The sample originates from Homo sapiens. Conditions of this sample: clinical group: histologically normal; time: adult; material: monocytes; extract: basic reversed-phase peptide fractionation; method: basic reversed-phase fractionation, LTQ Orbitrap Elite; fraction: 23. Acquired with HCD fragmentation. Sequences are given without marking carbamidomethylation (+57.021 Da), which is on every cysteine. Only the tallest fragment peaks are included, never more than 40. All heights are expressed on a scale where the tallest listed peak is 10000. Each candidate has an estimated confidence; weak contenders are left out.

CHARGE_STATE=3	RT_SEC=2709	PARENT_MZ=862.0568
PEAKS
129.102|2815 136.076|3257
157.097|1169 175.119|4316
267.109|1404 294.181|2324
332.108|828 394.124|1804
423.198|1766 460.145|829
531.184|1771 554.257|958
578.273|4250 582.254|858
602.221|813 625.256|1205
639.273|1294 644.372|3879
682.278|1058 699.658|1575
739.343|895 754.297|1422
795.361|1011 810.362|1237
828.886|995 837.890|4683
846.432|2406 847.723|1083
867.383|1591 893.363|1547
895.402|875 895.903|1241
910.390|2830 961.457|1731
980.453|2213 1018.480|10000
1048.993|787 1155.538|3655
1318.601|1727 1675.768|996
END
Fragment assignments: {"y1": 175.12, "y5": 644.37, "y7": 846.43, "y8": 961.46, "y9": 1018.48, "y10": 1155.54, "y10(2+)": 578.27, "y11": 1318.60, "y15(2+)": 837.89, "y16(2+)": 895.40, "y18(2+)": 980.45, "y19(2+)": 1048.99, "b1": 157.10, "b5": 625.26, "b6": 682.28, "b7": 795.36, "b8": 910.39, "y15-H2O(2+)": 828.89, "a1": 129.10, "int(EH)": 267.11, "int(SDE)": 332.11, "int(HGID)": 423.20, "Y immonium": 136.08, "y16(2+) iso1": 895.90}
Match: [Carbamyl]-ISDEHGIDPTGTYHGDSDLQLDR
Probability: 99%
Mods: carbamylation on the N-terminus
Theoretical neutral mass: 2583.1474 Da
Error: +0.5 ppm
Explained intensity: 74%
Bonds covered: 13 of 22
Source protein: Tubulin beta chain (TUBB, P07437)
Residues: 24-46
Protein's organism: Homo sapiens
Stretches of unproven order: S2-E4, P9-T12, S17-D18, L19-D22